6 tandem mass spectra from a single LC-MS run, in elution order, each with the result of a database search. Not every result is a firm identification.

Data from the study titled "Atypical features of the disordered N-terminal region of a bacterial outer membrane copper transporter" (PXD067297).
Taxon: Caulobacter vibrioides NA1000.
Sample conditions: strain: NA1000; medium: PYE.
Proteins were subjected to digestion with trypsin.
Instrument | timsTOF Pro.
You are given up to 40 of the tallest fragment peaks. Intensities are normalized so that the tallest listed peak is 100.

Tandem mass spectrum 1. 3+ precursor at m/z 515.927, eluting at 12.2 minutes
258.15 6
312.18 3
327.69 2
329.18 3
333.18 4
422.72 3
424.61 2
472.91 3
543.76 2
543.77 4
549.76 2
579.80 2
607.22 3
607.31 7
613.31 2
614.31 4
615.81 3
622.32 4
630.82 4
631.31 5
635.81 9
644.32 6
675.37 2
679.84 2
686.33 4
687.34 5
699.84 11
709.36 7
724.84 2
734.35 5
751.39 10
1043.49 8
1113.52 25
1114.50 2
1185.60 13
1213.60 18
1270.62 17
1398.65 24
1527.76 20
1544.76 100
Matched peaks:
333.18: y(3) +GQ[+0.9840]K
630.82: y(11)++
751.39: b(6)
1043.49: b(8) +YE
1213.60: b(10) +AV
607.31: b(10)++
1270.62: b(11) +G
635.81: b(11)++
1185.60: a(10)
Best candidate: ERPRPDYEAVGQ[+0.9840]K 0.45 / none of these 0.55
Observed mass: 1544.759 Da

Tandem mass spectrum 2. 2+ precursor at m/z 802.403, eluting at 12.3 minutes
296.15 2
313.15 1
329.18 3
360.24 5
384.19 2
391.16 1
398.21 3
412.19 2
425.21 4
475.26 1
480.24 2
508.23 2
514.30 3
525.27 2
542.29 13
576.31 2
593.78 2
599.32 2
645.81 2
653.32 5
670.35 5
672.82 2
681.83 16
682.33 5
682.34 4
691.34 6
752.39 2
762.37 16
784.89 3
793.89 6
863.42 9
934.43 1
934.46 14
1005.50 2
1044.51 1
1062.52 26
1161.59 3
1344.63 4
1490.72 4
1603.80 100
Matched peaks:
360.24: y(2) +K[+57.0215]R
475.26: y(3) +D
576.31: y(4) +T
691.34: y(5) +D
762.37: y(6) +A
863.42: y(7) +T
934.46: y(8) +A
1005.50: y(9) +A
1062.52: y(10) +G
1161.59: y(11) +V
681.83: y(13)++ +SN
1490.72: y(14) +Q
329.18: b(3) +IQS
542.29: b(5) +NV
599.32: b(6) +G
670.35: b(7) +A
1044.51: y(10)-H2O
1344.63: y(13)-H2O
672.82: y(13)-H2O++
425.21: b(4)-H2O
525.27: b(5)-NH3
653.32: b(7)-NH3
514.30: a(5)
793.89: precursor-NH3++
1603.80: precursor
Best candidate: IQSNVGAATADTDK[+57.0215]R 0.75 / none of these 0.25
Observed mass: 1602.791 Da

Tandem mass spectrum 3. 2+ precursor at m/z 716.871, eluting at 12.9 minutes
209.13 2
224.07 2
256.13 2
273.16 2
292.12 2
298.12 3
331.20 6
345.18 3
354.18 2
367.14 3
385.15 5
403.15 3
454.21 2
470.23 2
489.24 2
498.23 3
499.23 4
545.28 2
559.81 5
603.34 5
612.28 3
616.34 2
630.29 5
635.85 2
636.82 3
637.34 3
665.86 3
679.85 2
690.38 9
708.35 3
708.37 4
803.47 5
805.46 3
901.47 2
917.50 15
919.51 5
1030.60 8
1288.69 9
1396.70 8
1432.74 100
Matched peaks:
331.20: y(3) +SPK
603.34: y(5) +SK[+57.0215]
690.38: y(6) +S
803.47: y(7) +L
917.50: y(8) +N
1030.60: y(9) +I
616.34: y(12)++ +GGS
1288.69: y(13) +G
403.15: b(6)
630.29: b(8) +IN
635.85: y(13)-H2O++
679.85: y(14)-NH3++
298.12: b(5)-H2O
385.15: b(6)-H2O
498.23: b(7)-H2O
612.28: b(8)-H2O
708.37: precursor-NH3++
1432.74: precursor
Best candidate: GSGGGSINLSSK[+57.0215]SPK 0.70 / none of these 0.30
Observed mass: 1431.727 Da

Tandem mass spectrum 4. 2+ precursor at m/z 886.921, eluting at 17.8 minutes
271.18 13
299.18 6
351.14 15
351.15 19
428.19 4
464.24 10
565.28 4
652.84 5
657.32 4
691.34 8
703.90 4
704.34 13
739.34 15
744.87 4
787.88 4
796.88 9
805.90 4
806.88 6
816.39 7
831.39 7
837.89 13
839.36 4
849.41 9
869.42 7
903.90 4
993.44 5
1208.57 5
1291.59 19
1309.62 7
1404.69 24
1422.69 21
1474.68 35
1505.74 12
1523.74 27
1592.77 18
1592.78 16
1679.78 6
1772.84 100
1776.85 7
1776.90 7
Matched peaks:
351.15: y(4)
464.24: y(5) +I
565.28: y(6) +T
1474.68: y(17)
299.18: b(4)
691.34: b(8)
1208.57: b(15)
1309.62: b(16) +T
1422.69: b(17) +I
1523.74: b(18) +T
805.90: b(19)++ +S
849.41: b(20)++ +S
806.88: y(19)-H2O++
1291.59: b(16)-H2O
1404.69: b(17)-H2O
1505.74: b(18)-H2O
1592.77: b(19)-H2O
796.88: b(19)-H2O++
1679.78: b(20)-H2O
271.18: a(4)
1772.84: precursor
Best candidate: AAGVPGTHSGSGASATITSSG 0.90
Mods: none
Protein match: TonB-dependent outer membrane receptor (CCNA_01155, A0A0H3C8S1)
Observed mass: 1771.827 Da
Termini: one end was not made by the enzyme

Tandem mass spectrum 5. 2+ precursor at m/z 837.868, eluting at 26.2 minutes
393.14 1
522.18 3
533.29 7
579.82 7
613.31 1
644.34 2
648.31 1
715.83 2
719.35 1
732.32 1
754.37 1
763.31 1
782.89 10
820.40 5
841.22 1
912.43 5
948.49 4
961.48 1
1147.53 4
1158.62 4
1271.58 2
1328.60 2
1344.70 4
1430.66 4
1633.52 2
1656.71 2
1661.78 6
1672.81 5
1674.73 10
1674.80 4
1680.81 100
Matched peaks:
912.43: y(8)
1271.58: y(11) +PDF
1328.60: y(12) +G
763.31: b(7)
1674.73: precursor
Best candidate: MNTGPDFPTSSYETK 0.60 / none of these 0.40
Observed mass: 1673.721 Da

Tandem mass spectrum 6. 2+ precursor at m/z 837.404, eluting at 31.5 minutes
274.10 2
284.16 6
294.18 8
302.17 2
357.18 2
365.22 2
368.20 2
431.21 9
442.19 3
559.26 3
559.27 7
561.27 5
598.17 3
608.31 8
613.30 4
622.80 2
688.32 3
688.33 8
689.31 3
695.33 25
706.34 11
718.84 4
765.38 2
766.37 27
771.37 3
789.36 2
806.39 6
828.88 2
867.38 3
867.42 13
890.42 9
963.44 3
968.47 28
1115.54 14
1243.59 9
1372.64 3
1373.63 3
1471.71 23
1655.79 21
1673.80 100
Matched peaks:
294.18: y(2) +FK
365.22: y(3) +A
608.31: y(5) +NQ[+0.9840]
695.33: y(6) +S
766.37: y(7) +A
867.42: y(8) +T
968.47: y(9) +T
1115.54: y(10) +F
1243.59: y(11) +Q
1372.64: y(12) +E
1471.71: y(13) +V
302.17: b(3) +TTV
431.21: b(4) +E
559.27: b(5) +Q
706.34: b(6) +F
613.30: y(11)-H2O++
284.16: b(3)-H2O
688.33: b(6)-H2O
689.31: b(6)-NH3
890.42: b(8)-H2O
828.88: precursor-NH3++
1673.80: precursor
357.18: int VEQ
Best candidate: TTVEQFTTASNQ[+0.9840]AFK 0.55 / TTVEQFTTASN[+0.9840]QAFK 0.40
The fragments leave the site open.
Protein match: PHB granule-associated protein, phasin2 (CCNA_02242, A0A0H3CBK2)
Observed mass: 1672.793 Da